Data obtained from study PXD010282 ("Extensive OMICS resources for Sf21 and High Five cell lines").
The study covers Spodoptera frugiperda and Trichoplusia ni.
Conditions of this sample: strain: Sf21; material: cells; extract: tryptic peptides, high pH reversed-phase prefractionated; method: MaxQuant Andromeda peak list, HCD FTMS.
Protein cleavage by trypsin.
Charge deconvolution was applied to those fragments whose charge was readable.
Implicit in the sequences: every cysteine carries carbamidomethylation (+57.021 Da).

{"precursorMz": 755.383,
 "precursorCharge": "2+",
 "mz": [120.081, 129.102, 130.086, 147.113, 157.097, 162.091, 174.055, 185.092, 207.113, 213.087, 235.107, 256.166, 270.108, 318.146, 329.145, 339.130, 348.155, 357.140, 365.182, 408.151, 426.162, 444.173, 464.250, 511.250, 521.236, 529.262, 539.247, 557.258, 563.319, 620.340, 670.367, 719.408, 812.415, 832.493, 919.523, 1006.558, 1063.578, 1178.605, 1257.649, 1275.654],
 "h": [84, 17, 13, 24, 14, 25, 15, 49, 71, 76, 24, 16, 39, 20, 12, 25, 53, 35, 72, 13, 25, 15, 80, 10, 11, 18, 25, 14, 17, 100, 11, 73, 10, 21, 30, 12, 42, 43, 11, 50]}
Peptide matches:
- FSPDGSSIVGVVW[Dioxidation]K, probability 90%
Modified residues: dioxidation on W13 | Elemental formula: C69H104N16O22 | Theoretical neutral mass: 1508.7511 Da | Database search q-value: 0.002
Peak labels:
| m/z | ion |
|---|---|
| 120.081 | immonium F |
| 129.102 | y(1)-H2O |
| 130.086 | y(1)-NH3 |
| 147.113 | y(1) |
| 157.097 | int. VG |
| 185.092 | int. SP |
| 207.113 | a(2) |
| 213.087 | int. PD |
| 235.107 | b(2) |
| 256.166 | int. VGV |
| 270.108 | int. PDG |
| 318.146 | int. VW[Dioxidation] |
| 348.155 | y(2)-NH3 |
| 357.140 | int. SPDG |
| 365.182 | y(2) |
| 444.173 | int. PDGSS |
| 464.250 | y(3) |
| 557.258 | int. PDGSSI |
| 563.319 | y(4) |
| 620.340 | y(5) |
| 719.408 | y(6) |
| 832.493 | y(7) |
| 919.523 | y(8) |
| 1006.558 | y(9) |
| 1063.578 | y(10) |
| 1178.605 | y(11) |
| 1257.649 | y(12)-H2O |
| 1275.654 | y(12) |